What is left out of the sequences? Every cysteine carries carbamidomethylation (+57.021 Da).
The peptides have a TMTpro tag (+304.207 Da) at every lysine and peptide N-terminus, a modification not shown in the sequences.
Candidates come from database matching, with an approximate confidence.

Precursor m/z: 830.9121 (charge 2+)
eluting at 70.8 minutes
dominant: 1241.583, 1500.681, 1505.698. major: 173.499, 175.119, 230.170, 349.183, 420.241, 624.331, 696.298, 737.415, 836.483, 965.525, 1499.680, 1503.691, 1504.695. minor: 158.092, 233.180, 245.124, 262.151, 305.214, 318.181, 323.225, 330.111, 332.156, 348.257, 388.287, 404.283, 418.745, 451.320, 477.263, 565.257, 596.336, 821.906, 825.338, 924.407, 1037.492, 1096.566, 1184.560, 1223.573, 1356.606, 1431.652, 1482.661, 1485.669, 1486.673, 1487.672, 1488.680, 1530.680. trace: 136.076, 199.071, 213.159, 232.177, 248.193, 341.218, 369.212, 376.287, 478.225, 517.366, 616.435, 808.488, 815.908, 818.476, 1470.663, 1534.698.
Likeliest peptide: DGFLVEMSESSR
Confidence in the match: 99%
Other possibilities: nothing close
Calculated monoisotopic mass: 1659.8099 Da | Precursor error: -0.1 ppm | Explained intensity: 54% | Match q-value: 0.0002 | From protein: Active breakpoint cluster region-related protein (Abr, A0A0G2JTR4) | Position in protein: 305-316 | Protein's organism: Rattus norvegicus | Stretches of unproven order: none
Fragment matches:
- 158.092: y_1-NH3
- 175.119: y_1
- 213.159: int(LV)
- 245.124: y_2-NH3
- 262.151: y_2
- 305.214: intact tag
- 318.181: int(GFL)
- 332.156: y_3-NH3
- 349.183: y_3
- 420.241: b_1
- 477.263: b_2
- 478.225: y_4
- 565.257: y_5
- 596.336: a_3
- 624.331: b_3
- 696.298: y_6
- 737.415: b_4
- 808.488: a_5
- 818.476: b_5-H2O
- 821.906: precursor-H2O++
- 825.338: y_7
- 836.483: b_5
- 924.407: y_8
- 965.525: b_6
- 1037.492: y_9
- 1096.566: b_7
- 1184.560: y_10
- 1223.573: y_11-H2O
- 1241.583: y_11

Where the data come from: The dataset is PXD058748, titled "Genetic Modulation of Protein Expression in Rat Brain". Species sampled: Rattus norvegicus. The sample: material: whole brain. Digestion: trypsin. MS2 spectra: HCD, acquired on Orbitrap Fusion.